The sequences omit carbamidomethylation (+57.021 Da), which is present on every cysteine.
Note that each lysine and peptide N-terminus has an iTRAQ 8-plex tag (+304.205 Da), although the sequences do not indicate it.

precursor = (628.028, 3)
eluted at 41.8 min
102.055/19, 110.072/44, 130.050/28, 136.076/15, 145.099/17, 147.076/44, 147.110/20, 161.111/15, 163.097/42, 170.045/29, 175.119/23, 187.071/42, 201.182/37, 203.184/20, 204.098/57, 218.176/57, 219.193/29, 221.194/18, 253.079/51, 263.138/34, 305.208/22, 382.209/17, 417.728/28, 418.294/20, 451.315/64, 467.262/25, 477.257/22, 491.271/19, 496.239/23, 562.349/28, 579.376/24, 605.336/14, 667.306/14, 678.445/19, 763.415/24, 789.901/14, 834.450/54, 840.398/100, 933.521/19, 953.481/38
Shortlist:
#1 ETVEAVEAAVQK	99%
Modified residues: only the fixed ones
Elemental formula: C68[13C]14H140N20[15N]2O27
Bonds covered: 6 of 11
From protein: Putative pentatricopeptide repeat-containing protein 2, mitochondrial-like (C7M84_000600, A0A3R7MFZ2)
Residues: 312-323
Identified fragments: imm(E) = 102.055; y1 = 451.315; y2-17 = 562.349; y2 = 579.376; y3 = 678.445; b4 = 763.415; b5 = 834.450; b6 = 933.521

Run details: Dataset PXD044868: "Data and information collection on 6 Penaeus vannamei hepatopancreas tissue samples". The sample comes from Penaeus vannamei. Sample details: material: hepatopancreas; treatment: white spot syndrome virus infection; time: 12 h post infection. For digestion, trypsin was used. Run on Q Exactive HF.